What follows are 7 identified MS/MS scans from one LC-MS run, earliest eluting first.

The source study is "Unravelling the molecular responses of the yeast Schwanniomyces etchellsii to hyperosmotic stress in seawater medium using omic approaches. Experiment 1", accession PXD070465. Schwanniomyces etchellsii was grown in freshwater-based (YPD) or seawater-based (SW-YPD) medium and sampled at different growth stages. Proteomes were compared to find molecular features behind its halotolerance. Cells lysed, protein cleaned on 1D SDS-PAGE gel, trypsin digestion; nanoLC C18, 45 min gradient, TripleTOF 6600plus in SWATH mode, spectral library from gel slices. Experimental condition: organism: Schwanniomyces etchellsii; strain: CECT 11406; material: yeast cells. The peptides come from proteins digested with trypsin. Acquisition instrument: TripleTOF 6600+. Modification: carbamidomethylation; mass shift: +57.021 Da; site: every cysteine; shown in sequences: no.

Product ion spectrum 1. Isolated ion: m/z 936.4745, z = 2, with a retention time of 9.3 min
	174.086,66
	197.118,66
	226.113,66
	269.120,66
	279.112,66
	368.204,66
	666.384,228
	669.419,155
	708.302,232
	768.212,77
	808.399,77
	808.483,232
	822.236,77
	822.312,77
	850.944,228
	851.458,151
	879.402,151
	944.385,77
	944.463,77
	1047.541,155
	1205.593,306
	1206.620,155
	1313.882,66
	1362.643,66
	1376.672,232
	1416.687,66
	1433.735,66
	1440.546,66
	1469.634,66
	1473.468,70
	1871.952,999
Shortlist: {"GNPVKGNSAAGGAQQNFVR": "fairly high, 90%"}
Mods: none | Monoisotopic mass: 1870.9398 Da | Measured neutral mass: 1870.934 Da
Assigned peaks:
269.12	b3
808.40	b9-NH3
850.94	y17²⁺
1047.54	y10
1205.59	y12
1376.67	y14
1871.95	p

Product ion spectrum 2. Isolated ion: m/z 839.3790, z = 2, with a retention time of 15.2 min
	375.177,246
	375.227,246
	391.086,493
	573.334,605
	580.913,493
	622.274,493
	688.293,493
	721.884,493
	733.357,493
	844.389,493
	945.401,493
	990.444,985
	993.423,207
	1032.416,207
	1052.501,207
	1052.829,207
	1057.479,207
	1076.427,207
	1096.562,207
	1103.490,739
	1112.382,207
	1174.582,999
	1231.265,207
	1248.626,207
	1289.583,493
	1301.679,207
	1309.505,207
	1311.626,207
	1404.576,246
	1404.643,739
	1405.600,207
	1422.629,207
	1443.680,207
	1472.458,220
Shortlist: {"LCDDALEQCPTVEK": "high, 99%"}
Mods: only the fixed ones | Monoisotopic mass: 1676.7386 Da | Measured neutral mass: 1676.743 Da
Assigned peaks:
375.23	y3
573.33	y5
688.29	b6
733.36	y6
844.39	y7-NH3
945.40	b8
990.44	y8
1174.58	y10
1289.58	y11
1404.64	y12

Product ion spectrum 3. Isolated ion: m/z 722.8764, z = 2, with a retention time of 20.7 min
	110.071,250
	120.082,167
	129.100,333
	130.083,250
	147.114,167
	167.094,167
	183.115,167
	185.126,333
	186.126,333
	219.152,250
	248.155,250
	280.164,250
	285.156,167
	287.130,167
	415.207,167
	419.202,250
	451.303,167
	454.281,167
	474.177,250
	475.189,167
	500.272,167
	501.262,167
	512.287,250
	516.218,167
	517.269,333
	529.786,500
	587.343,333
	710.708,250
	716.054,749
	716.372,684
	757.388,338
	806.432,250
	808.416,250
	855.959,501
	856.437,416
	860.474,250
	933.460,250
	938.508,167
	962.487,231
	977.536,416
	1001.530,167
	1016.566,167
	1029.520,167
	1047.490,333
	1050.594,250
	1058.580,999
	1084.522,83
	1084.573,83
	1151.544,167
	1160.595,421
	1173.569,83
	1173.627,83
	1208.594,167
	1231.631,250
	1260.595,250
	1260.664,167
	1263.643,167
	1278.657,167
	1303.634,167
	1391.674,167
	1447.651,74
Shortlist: {"NVAINTALMADSPK": "fairly high, 90%"}
Mods: none | Monoisotopic mass: 1443.7392 Da | Measured neutral mass: 1443.738 Da
Assigned peaks:
147.11	y1
186.13	a2
285.16	b3
512.29	b5
517.27	y5
933.46	y9
1029.52	y10-H2O
1160.60	y11
1231.63	y12

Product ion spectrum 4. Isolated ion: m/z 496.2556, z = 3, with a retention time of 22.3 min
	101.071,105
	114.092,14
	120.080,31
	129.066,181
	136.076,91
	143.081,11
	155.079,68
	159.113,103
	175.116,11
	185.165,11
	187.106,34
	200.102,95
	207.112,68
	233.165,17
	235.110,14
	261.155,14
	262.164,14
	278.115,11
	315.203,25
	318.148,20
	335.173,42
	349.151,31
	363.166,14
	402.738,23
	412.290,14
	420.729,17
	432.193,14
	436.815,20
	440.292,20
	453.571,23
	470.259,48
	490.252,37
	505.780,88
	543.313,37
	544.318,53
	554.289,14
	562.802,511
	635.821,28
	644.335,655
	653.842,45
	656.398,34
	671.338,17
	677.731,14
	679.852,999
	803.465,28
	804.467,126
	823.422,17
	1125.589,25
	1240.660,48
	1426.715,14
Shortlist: {"GAAYNAVFNTFRR": "high, 99%"}
Mods: none | Monoisotopic mass: 1485.7477 Da | Measured neutral mass: 1485.745 Da
Assigned peaks:
101.07	a2
120.08	imm(F)
129.07	b2
136.08	imm(Y)
143.08	int(AA)
175.12	y1
200.10	b3
207.11	int(AY-CO)
235.11	int(AY)
278.12	int(YN)
335.17	a4
349.15	int(AYN)
363.17	b4
420.73	y6²⁺
453.57	y11³⁺
470.26	y7²⁺
490.25	p-H2O³⁺
505.78	y8²⁺
554.29	y9-NH3²⁺
562.80	y9²⁺
635.82	y10-NH3²⁺
644.34	y10²⁺
671.34	y11-NH3²⁺
679.85	y11²⁺
823.42	y6-NH3
Further peaks fit a co-eluting peptide: SVFIIDPAK [z=2] - b2 187.11, y3 315.20, y5 543.31, y6 656.40, y7 803.47

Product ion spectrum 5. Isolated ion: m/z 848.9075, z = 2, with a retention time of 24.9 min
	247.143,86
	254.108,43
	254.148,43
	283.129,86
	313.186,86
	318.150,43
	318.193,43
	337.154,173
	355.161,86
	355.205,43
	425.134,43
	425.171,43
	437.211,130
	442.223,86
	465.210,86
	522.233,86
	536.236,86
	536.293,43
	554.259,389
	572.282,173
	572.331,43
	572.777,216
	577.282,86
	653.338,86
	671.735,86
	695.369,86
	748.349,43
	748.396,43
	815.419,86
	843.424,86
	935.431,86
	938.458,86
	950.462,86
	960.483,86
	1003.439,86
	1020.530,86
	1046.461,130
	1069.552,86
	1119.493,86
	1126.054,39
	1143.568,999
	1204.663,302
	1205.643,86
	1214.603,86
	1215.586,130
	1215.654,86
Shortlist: {"(pyro)-QAATQAPPNPAMVDFR": "fairly high, 90%"}
Mods: cyclisation to pyroglutamate on the N-terminus | Monoisotopic mass: 1695.8039 Da | Measured neutral mass: 1695.800 Da
Assigned peaks:
337.15	b4-H2O
355.16	b4
437.21	y3
465.21	b5-H2O
536.24	b6-H2O
536.29	y4
554.26	b6
572.28	y10²⁺
748.35	b8
1143.57	y10
1214.60	y11

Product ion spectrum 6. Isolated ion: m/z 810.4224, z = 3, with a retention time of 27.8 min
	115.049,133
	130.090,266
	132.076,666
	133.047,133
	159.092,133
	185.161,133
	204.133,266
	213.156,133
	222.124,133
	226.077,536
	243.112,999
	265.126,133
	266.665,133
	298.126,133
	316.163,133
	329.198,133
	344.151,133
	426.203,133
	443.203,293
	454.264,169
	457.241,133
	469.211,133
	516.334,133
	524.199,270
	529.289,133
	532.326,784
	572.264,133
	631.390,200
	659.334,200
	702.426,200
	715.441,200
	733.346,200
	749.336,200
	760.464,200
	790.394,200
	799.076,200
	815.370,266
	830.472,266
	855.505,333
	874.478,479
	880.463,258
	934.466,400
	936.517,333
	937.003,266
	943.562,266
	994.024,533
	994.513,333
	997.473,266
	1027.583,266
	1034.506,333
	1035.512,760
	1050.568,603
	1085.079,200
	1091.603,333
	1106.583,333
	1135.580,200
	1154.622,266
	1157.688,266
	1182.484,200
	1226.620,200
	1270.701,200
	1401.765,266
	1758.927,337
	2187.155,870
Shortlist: {"NQSLDLNGSVDELTLDNLNKVK": "fairly high, 90%"}
Mods: none | Monoisotopic mass: 2428.2445 Da | Measured neutral mass: 2428.245 Da
Assigned peaks:
243.11	b2
426.20	b4-NH3
715.44	y6
830.47	y7
936.52	y17²⁺
943.56	y8
994.02	y18²⁺
1027.58	y9-NH3
1050.57	y19²⁺
1085.08	y20-H2O²⁺
1157.69	y10
1401.77	y12
1758.93	y16
2187.16	y20

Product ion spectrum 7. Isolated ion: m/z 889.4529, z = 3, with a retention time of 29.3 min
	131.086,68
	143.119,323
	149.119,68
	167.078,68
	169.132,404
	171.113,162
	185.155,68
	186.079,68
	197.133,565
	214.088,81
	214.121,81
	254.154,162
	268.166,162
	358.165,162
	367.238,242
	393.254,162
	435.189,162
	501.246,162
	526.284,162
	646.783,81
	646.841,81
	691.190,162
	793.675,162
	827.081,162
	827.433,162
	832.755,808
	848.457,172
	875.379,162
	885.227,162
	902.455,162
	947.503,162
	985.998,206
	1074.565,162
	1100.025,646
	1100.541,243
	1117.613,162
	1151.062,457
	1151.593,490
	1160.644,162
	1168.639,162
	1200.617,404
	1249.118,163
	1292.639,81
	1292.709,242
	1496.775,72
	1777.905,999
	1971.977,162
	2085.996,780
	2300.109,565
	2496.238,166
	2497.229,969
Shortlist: {"GLPVTIDCDVVNTDRTLGTTLSYR": "fairly high, 85%", "another sequence or form": "very low, 15%"}
Mods: only the fixed ones | Monoisotopic mass: 2665.3381 Da | Measured neutral mass: 2665.337 Da
Assigned peaks:
143.12	a2
171.11	b2
268.17	b3
367.24	b4
832.76	y22³⁺
848.46	y15²⁺
986.00	y17²⁺
1100.03	y19²⁺
1151.59	b11-H2O
2086.00	y18
2300.11	y20
2496.24	y22